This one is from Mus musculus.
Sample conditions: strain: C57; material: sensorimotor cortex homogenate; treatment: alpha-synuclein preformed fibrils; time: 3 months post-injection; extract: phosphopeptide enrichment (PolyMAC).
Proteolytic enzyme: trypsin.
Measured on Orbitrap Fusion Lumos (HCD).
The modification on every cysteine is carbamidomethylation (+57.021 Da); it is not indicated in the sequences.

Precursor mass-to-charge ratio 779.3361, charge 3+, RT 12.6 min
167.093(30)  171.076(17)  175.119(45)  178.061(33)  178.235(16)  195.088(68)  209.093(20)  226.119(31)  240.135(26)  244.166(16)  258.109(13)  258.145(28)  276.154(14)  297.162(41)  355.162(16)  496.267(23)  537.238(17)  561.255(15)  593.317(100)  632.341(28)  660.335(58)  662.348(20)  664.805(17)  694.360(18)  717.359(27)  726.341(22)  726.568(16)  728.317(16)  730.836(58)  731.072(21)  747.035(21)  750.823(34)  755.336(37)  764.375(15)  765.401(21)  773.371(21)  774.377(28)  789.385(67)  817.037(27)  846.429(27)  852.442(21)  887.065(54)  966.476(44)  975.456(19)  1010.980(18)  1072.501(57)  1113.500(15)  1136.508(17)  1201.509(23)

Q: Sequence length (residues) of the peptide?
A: Residues: 23.

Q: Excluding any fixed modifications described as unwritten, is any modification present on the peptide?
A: Yes. Reportable: phosphorylation on S10.

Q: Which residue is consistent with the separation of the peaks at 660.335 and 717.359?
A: With a residue mass of 57.021, glycine (G) matches the gap of 57.024.

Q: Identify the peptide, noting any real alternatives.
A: RESSTVGGGS[+79.9663]GDEANSATPPSHR - 98%

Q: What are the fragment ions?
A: 175.119: y1; 240.135: internal-TVG-18; 258.145: internal-TVG; 297.162: y5^2; 496.267: y4; 561.255: b5; 593.317: y5; 632.341: a6; 660.335: b6; 694.360: y6; 717.359: b7; 765.401: y7; 774.377: b8; 852.442: y8; 966.476: y9; 1201.509: b13-98